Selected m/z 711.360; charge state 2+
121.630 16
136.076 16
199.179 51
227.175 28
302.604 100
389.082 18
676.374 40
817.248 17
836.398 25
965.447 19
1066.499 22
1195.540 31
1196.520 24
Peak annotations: y9+ = 1066.499; y10+ = 1195.540; b2+ = 227.175; a2+ = 199.179
Proposed sequence: ILEEFEQVTGEK 0.60; alternatively something else 0.40

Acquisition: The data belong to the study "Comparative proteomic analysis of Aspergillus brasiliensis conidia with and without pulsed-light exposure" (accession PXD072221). The sample was prepared from Aspergillus brasiliensis CBS 101740. Conditions of this sample: strain: CBS 101740; material: conidia; treatment: untreated control; dose: 0 J/cm2. Digested with trypsin. For these measurements the instrument was Q Exactive HF.